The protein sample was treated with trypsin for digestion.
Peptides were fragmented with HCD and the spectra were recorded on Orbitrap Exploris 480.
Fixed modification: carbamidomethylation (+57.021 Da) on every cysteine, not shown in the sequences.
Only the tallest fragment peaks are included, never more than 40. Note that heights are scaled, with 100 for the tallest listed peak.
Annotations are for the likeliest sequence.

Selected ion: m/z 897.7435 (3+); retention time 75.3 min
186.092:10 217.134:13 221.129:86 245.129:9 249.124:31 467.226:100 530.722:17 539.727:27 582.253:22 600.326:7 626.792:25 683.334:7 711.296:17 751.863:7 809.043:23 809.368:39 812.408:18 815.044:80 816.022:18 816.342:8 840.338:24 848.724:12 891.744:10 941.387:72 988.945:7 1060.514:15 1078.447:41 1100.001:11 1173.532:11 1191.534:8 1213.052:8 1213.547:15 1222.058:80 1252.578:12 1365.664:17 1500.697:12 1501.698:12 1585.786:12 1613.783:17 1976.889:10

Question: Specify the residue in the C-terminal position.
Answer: Arginine [R].

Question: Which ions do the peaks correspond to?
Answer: int. PF-CO at 217.134, a2 at 221.129, int. PF at 245.129, b2 at 249.124, y3 at 467.226, y8-H2O²⁺ at 530.722, y8²⁺ at 539.727, y4 at 582.253, int. PFAQR at 600.326, y5 at 711.296, y19³⁺ at 815.044, y6 at 840.338, y20³⁺ at 848.724, p-H2O³⁺ at 891.744, y7 at 941.387, y8 at 1078.447, y17²⁺ at 1100.001, y18²⁺ at 1173.532, y9 at 1191.534, y19-H2O²⁺ at 1213.052, y19-NH3²⁺ at 1213.547, y19²⁺ at 1222.058, b12 at 1500.697, b12+i at 1501.698, a13 at 1585.786, b13 at 1613.783

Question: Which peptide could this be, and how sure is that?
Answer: FTPFAQRPDYYNLHTEEN[Deamidated]YER (0.99)